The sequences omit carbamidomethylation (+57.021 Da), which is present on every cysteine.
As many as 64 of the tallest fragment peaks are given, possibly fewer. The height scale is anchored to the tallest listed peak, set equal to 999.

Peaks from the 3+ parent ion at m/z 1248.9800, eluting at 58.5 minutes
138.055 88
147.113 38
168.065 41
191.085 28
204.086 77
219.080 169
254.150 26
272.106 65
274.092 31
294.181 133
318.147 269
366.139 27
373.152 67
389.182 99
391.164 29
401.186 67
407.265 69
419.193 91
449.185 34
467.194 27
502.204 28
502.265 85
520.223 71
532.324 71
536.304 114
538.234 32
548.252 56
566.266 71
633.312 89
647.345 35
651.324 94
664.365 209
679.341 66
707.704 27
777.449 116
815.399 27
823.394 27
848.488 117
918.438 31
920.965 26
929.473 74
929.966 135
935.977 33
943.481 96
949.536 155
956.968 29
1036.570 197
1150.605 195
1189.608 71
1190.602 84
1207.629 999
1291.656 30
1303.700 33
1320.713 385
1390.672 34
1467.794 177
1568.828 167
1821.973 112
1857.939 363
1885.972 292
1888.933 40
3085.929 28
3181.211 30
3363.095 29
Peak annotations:
y1	147.113
y2	294.181
y3	407.265
y4	536.304
y5	664.365
y6	777.449
y7	848.488
y8	949.536
y9	1036.570
y10	1150.605
y11	1207.629
y12	1320.713
y13	1467.794
y14	1568.828
y11-NH3	1190.602
Likeliest peptide: (+43.01)-PNNVKTAVCDIPPRGLKMAATFIGNSTAIQELFK
Confidence: 0.90
Modified residues: carbamylation on the N-terminus | Formula: C165H270N46O49S2 | Bond coverage: 14 of 33 | Protein match: Tubulin beta-4A chain (TUBB4A, P04350) | Species: Homo sapiens | Observed mass: 3743.918 Da

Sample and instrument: Taxonomy: Homo sapiens. Which fragmentation method? HCD.